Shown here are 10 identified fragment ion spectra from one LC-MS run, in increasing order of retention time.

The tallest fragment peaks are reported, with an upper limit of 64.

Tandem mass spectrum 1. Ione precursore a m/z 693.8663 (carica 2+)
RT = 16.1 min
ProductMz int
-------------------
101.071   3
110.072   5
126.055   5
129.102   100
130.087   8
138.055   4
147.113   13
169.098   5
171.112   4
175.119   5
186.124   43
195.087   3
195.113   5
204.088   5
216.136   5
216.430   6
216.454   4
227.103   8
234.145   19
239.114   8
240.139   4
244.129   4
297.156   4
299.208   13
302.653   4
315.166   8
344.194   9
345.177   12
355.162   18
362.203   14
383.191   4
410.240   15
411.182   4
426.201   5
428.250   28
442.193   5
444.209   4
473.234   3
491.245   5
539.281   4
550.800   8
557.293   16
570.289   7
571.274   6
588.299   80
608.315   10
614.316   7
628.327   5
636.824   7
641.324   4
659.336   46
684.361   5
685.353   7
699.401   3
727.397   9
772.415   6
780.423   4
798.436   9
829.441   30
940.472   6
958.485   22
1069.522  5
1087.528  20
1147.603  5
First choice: LGKEEGIAPEQSK with an M+1 precursor, 0.99
Monoisotopic mass: 1384.7198 Da
Backbone bonds with an ion: 12 of 12
Annotated peaks: 147.113 y(1)+, 234.145 y(2)+, 362.203 y(3)+, 491.245 y(4)+, 588.299 y(5)+, 659.336 y(6)+, 772.415 y(7)+, 829.441 y(8)+, 958.485 y(9)+, 1087.528 y(10)+, 608.315 y(11)++, 636.824 y(12)++, 171.112 b(2)+, 299.208 b(3)+, 428.250 b(4)+, 557.293 b(5)+, 614.316 b(6)+, 727.397 b(7)+, 798.436 b(8)+, 129.102 y(1)-H2O+, 130.087 y(1)-NH3+, 216.136 y(2)-H2O+, 344.194 y(3)-H2O+, 345.177 y(3)-NH3+, 473.234 y(4)-H2O+, 570.289 y(5)-H2O+, 571.274 y(5)-NH3+, 641.324 y(6)-H2O+, 940.472 y(9)-H2O+, 1069.522 y(10)-H2O+, 410.240 b(4)-H2O+, 539.281 b(5)-H2O+, 780.423 b(8)-H2O+, 699.401 a(7)+, 684.361 precursor-H2O++, 169.098 int AP, 186.124 int GK, 227.103 int PE, 297.156 int GKE-H2O, 315.166 int GKE, 355.162 int PEQ, 426.201 int APEQ, 442.193 int PEQS, 444.209 int GKEE, 101.071 immonium Q

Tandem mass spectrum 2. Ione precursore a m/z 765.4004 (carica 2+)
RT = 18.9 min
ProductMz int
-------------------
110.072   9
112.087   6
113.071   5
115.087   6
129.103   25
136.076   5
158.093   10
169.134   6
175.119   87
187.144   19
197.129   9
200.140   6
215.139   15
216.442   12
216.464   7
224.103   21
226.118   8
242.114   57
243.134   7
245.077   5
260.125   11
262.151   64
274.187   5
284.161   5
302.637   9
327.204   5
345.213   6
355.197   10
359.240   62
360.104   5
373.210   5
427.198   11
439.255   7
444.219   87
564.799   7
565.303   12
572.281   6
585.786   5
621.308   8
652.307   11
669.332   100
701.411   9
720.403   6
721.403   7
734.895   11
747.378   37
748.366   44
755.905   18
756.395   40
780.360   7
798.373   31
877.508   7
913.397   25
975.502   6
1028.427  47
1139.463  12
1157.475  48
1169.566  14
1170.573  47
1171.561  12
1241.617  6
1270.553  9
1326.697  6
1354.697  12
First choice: AKAEHDRFVDALR with an M+2 precursor, 0.90
Monoisotopic mass: 1526.7954 Da
Backbone bonds with an ion: 6 of 12
Annotated peaks: 175.119 y(1)+, 359.240 y(3)+, 720.403 y(6)+, 564.799 y(9)++, 200.140 b(2)+, 652.307 b(6)+, 1169.566 b(10)+, 158.093 y(1)-NH3+, 110.072 immonium H, 112.087 immonium R-NH3, 565.303 y(9)++ isotope, 721.403 y(6)+ isotope, 1170.573 b(10)+ isotope

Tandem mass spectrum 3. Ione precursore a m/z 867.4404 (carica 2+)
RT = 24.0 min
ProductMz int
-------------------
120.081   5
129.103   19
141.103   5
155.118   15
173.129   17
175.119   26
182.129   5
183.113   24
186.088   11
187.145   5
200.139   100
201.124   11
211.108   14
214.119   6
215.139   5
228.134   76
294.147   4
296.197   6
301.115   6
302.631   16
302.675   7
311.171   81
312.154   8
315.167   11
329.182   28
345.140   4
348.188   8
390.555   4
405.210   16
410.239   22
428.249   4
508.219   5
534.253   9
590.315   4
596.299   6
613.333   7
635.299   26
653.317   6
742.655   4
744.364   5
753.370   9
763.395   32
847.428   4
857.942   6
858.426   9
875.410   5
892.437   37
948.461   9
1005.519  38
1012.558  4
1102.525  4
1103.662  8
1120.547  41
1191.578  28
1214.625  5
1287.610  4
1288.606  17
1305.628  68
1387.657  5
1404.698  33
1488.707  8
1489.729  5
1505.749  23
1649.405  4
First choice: NLTVNADIEKTETER with an M+1 precursor, 0.99
Monoisotopic mass: 1731.8639 Da
Backbone bonds with an ion: 12 of 14
Annotated peaks: 175.119 y(1)+, 405.210 y(3)+, 534.253 y(4)+, 635.299 y(5)+, 763.395 y(6)+, 892.437 y(7)+, 1005.519 y(8)+, 1120.547 y(9)+, 1191.578 y(10)+, 596.299 y(10)++, 1305.628 y(11)+, 653.317 y(11)++, 1404.698 y(12)+, 1505.749 y(13)+, 753.370 y(13)++, 228.134 b(2)+, 329.182 b(3)+, 428.249 b(4)+, 613.333 b(6)+, 875.410 y(7)-NH3+, 1102.525 y(9)-H2O+, 1287.610 y(11)-H2O+, 1288.606 y(11)-NH3+, 1387.657 y(12)-NH3+, 1488.707 y(13)-NH3+, 744.364 y(13)-H2O++, 211.108 b(2)-NH3+, 311.171 b(3)-H2O+, 312.154 b(3)-NH3+, 410.239 b(4)-H2O+, 200.139 a(2)+, 857.942 precursor-H2O++, 858.426 precursor-NH3++, 173.129 int TV-CO, 183.113 int TV-H2O, 186.088 int NA, 187.145 int LT-CO, 201.124 int TV, 214.119 int VN, 215.139 int LT, 301.115 int NAD, 315.167 int TVN

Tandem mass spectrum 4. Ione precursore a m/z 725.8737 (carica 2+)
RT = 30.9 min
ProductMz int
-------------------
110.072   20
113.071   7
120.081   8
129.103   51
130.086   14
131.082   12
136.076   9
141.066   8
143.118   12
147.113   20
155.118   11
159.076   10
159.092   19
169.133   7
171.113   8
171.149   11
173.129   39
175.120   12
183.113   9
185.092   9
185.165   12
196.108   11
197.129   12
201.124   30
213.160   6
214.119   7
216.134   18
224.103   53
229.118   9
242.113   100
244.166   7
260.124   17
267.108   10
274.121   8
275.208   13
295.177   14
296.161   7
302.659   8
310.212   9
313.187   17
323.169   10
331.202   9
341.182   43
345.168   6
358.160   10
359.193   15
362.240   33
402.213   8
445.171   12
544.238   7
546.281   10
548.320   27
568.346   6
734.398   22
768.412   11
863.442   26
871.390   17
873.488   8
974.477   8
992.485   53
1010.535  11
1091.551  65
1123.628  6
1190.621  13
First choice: GTTVVEEWWSKK with an M+1 precursor, 0.99
Monoisotopic mass: 1448.7300 Da
Backbone bonds with an ion: 10 of 11
Annotated peaks: 147.113 y(1)+, 275.208 y(2)+, 362.240 y(3)+, 548.320 y(4)+, 734.398 y(5)+, 863.442 y(6)+, 992.485 y(7)+, 1091.551 y(8)+, 546.281 y(8)++, 1190.621 y(9)+, 159.076 b(2)+, 260.124 b(3)+, 359.193 b(4)+, 129.103 y(1)-H2O+, 130.086 y(1)-NH3+, 974.477 y(7)-H2O+, 141.066 b(2)-H2O+, 242.113 b(3)-H2O+, 341.182 b(4)-H2O+, 131.082 a(2)+, 173.129 int TV-CO, 183.113 int TV-H2O, 201.124 int TV, 216.134 int SK, 229.118 int VE, 274.121 int WS, 358.160 int VEE, 402.213 int WSK, 445.171 int EEW, 544.238 int VEEW, 159.092 immonium W

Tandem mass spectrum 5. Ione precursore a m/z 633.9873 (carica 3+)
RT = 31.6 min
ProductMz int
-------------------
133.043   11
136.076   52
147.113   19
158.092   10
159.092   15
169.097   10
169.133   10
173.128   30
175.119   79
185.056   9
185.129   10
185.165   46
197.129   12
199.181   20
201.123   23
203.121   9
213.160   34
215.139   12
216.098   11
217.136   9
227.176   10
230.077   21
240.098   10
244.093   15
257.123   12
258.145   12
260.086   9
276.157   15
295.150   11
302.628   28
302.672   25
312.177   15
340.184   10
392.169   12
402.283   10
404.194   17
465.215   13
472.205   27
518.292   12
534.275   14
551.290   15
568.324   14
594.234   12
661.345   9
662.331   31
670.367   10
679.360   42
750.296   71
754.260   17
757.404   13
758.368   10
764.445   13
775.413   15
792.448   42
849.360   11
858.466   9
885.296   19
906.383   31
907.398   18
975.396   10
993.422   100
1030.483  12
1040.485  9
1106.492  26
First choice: KFFQQIISGVDYC(+57.02)HR with an M+2 precursor, 0.99
Monoisotopic mass: 1896.9305 Da
Backbone bonds with an ion: 10 of 14
Annotated peaks: 175.119 y(1)+, 312.177 y(2)+, 472.205 y(3)+, 750.296 y(5)+, 849.360 y(6)+, 906.383 y(7)+, 993.422 y(8)+, 1106.492 y(9)+, 551.290 b(4)+, 276.157 b(4)++, 679.360 b(5)+, 340.184 b(5)++, 792.448 b(6)+, 158.092 y(1)-NH3+, 295.150 y(2)-NH3+, 975.396 y(8)-H2O+, 203.121 b(3)-H2O++, 534.275 b(4)-NH3+, 661.345 b(5)-H2O+, 662.331 b(5)-NH3+, 775.413 b(6)-NH3+, 764.445 a(6)+, 173.128 int IS-CO, 199.181 int II-CO, 201.123 int IS, 227.176 int II, 257.123 int QQ, 258.145 int ISG, 404.194 int FQQ, 133.043 immonium C(cam), 136.076 immonium Y

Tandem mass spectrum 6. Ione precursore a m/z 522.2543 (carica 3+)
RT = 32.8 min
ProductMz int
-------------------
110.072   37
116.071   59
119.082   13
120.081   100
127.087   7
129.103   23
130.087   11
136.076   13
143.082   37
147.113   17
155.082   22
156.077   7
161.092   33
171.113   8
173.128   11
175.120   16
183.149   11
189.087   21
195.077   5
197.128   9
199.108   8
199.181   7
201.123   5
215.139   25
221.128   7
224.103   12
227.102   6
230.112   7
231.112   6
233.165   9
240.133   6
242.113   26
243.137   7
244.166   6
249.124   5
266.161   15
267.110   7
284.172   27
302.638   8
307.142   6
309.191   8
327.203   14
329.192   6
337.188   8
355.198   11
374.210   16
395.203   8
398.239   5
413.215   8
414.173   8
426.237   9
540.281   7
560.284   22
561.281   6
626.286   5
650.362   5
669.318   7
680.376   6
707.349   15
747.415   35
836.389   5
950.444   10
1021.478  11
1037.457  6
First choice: STPGSIANEFFEHK with an M+1 precursor, 0.99
Monoisotopic mass: 1562.7365 Da
Backbone bonds with an ion: 9 of 13
Annotated peaks: 147.113 y(1)+, 284.172 y(2)+, 413.215 y(3)+, 560.284 y(4)+, 707.349 y(5)+, 836.389 y(6)+, 950.444 y(7)+, 1021.478 y(8)+, 189.087 b(2)+, 129.103 y(1)-H2O+, 130.087 y(1)-NH3+, 266.161 y(2)-H2O+, 395.203 y(3)-H2O+, 161.092 a(2)+, 224.103 int PGS-H2O, 242.113 int PGS, 355.198 int PGSI, 426.237 int PGSIA, 540.281 int PGSIAN, 110.072 immonium H, 120.081 immonium F

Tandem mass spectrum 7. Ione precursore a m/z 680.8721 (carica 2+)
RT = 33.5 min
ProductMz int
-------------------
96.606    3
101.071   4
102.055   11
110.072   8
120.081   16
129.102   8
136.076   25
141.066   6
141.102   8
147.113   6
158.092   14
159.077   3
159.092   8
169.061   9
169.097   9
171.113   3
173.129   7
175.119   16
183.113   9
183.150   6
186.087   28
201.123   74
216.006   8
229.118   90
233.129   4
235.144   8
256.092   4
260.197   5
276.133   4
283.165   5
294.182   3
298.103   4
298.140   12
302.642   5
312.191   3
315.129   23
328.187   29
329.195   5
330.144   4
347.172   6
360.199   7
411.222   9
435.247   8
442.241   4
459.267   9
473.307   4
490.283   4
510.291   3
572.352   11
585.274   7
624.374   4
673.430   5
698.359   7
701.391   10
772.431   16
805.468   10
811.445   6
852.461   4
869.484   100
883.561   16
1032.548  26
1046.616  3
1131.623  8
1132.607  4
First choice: DIVYPAEIVGQR with an M+1 precursor, 0.99
Monoisotopic mass: 1358.7194 Da
Backbone bonds with an ion: 9 of 11
Annotated peaks: 175.119 y(1)+, 360.199 y(3)+, 459.267 y(4)+, 572.352 y(5)+, 701.391 y(6)+, 772.431 y(7)+, 869.484 y(8)+, 435.247 y(8)++, 1032.548 y(9)+, 1131.623 y(10)+, 229.118 b(2)+, 328.187 b(3)+, 158.092 y(1)-NH3+, 442.241 y(4)-NH3+, 852.461 y(8)-NH3+, 201.123 a(2)+, 141.102 int PA-CO, 169.097 int PA, 186.087 int GQ, 298.140 int PAE, 411.222 int PAEI, 510.291 int PAEIV, 101.071 immonium Q, 102.055 immonium E, 136.076 immonium Y

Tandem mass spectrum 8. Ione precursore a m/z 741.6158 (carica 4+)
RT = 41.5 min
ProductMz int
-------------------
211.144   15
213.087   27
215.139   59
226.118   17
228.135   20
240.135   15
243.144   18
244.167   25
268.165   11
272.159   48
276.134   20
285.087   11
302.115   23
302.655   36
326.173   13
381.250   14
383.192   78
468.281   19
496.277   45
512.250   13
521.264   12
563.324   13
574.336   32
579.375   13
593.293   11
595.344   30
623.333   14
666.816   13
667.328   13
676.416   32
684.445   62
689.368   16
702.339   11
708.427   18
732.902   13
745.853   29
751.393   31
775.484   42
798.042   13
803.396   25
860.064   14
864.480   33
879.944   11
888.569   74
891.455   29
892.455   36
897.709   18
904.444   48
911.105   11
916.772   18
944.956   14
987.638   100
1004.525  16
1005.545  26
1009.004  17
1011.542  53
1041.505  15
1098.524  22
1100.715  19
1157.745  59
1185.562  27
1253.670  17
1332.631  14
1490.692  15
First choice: TLGLWDMEKGELVSAFSGHTNDVNSVR with an M+1 precursor, 0.99
Monoisotopic mass: 2961.4291 Da
Backbone bonds with an ion: 16 of 26
Annotated peaks: 574.336 y(5)+, 689.368 y(6)+, 803.396 y(7)+, 904.444 y(8)+, 1041.505 y(9)+, 521.264 y(9)++, 1098.524 y(10)+, 1185.562 y(11)+, 593.293 y(11)++, 1332.631 y(12)+, 666.816 y(12)++, 702.339 y(13)++, 1490.692 y(14)+, 745.853 y(14)++, 944.956 y(18)++, 1009.004 y(19)++, 798.042 y(22)+++, 860.064 y(23)+++, 916.772 y(25)+++, 215.139 b(2)+, 272.159 b(3)+, 512.250 y(9)-H2O++, 244.167 a(3)+

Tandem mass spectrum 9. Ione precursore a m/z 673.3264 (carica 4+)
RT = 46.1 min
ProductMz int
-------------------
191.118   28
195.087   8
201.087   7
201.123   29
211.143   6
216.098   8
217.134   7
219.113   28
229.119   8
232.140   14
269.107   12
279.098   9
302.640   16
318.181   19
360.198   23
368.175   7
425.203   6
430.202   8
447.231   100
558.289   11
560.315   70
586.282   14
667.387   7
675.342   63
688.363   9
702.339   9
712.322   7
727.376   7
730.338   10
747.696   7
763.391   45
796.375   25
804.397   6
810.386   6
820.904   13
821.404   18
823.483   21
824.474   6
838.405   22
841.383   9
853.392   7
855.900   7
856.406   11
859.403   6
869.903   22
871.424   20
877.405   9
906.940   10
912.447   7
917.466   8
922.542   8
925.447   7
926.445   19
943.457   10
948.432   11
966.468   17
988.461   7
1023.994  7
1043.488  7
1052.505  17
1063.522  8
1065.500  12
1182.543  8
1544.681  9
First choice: FAVMHGSFATDGVRDFLYDLSQGR with an M+1 precursor, 0.99
Monoisotopic mass: 2688.2755 Da
Backbone bonds with an ion: 18 of 23
Annotated peaks: 232.140 y(2)+, 360.198 y(3)+, 447.231 y(4)+, 560.315 y(5)+, 675.342 y(6)+, 838.405 y(7)+, 763.391 y(13)++, 820.904 y(14)++, 871.424 y(15)++, 906.940 y(16)++, 1023.994 y(18)++, 1052.505 y(19)++, 747.696 y(20)+++, 219.113 b(2)+, 318.181 b(3)+, 586.282 b(5)+, 730.338 b(7)+, 877.405 b(8)+, 948.432 b(9)+, 796.375 b(15)++, 869.903 b(16)++, 926.445 b(17)++, 1065.500 b(19)++, 430.202 y(4)-NH3+, 1043.488 y(19)-H2O++, 712.322 b(7)-H2O+, 859.403 b(8)-H2O+, 191.118 a(2)+, 558.289 a(5)+, 702.339 a(7)+, 195.087 int HG, 201.123 int LS, 216.098 int SQ, 229.119 int DL, 269.107 int MH, 279.098 int YD, 368.175 int VMH, 821.404 y(14)++ isotope

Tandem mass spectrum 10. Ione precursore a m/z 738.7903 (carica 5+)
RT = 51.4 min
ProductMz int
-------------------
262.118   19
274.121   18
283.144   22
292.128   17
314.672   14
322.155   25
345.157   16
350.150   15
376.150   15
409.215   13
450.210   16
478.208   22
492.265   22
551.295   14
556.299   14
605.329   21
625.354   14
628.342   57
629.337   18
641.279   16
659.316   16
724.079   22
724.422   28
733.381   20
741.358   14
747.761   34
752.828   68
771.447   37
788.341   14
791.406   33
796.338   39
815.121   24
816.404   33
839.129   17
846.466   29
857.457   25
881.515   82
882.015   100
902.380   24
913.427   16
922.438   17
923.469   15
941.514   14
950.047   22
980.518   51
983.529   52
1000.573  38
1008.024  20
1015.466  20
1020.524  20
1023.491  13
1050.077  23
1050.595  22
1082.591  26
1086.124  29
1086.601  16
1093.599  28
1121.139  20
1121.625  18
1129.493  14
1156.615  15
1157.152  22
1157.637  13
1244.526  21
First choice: AGYWYFGGLASAMAAAVTHPLDLLKVHLQTQQTK with an M+3 precursor, 0.99
Monoisotopic mass: 3685.9079 Da
Backbone bonds with an ion: 18 of 33
Annotated peaks: 605.329 y(5)+, 733.381 y(6)+, 846.466 y(7)+, 983.529 y(8)+, 492.265 y(8)++, 1082.591 y(9)+, 881.515 y(15)++, 950.047 y(16)++, 1000.573 y(17)++, 724.079 y(19)+++, 1121.139 y(20)++, 747.761 y(20)+++, 771.447 y(21)+++, 815.121 y(22)+++, 292.128 b(3)+, 478.208 b(4)+, 641.279 b(5)+, 788.341 b(6)+, 902.380 b(8)+, 1015.466 b(9)+, 941.514 y(16)-NH3++, 274.121 b(3)-H2O+, 450.210 a(4)+, 262.118 int FGG, 345.157 int AMAA, 882.015 y(15)++ isotope

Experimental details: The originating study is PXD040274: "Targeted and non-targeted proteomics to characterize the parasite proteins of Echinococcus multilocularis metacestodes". The sample was sourced from Echinococcus multilocularis. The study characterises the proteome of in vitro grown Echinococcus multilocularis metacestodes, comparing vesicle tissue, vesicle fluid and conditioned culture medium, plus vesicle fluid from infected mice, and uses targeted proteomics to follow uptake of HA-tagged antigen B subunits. The sample: material: metacestode vesicle tissue; method: nanoLC C18, Q Exactive, data-dependent label-free. The sample was digested using trypsin. MS/MS fragmentation: HCD.